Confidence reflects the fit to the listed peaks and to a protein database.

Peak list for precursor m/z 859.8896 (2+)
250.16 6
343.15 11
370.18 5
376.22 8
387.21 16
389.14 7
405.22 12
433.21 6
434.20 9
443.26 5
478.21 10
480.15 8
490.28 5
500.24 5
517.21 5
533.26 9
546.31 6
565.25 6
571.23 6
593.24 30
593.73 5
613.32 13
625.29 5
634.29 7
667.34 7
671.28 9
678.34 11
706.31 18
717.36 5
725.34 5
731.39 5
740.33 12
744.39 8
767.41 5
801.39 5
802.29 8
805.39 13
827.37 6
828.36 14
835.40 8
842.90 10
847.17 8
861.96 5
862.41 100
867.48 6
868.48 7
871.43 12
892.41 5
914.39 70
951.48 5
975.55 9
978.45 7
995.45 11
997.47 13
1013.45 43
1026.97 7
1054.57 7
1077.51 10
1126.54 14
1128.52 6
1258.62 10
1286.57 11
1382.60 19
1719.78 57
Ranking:
#1 LDGFC(+57.02)IVSSDSDFTR: firm
Mods: carbamidomethylation on C5
Theoretical neutral mass: 1717.7618 Da
Cleavages seen: 7 of 14
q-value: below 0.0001
Observed mass: 1717.765 Da
Stretches of unproven order: L1-F4, S11-R15
Fragment matches:
625.29: y5
740.33: y6
914.39: y8
1013.45: y9
1126.54: y10
1286.57: y11
433.21: b4
593.24: b5
706.31: b6
805.39: b7
892.41: b8
995.45: y9-H2O
405.22: a4
565.25: a5

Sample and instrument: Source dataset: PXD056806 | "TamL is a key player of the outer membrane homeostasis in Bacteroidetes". Sample organism: Flavobacterium johnsoniae. Experimental condition: medium: CYE medium. Digested with trypsin. The instrument in this experiment was timsTOF Pro.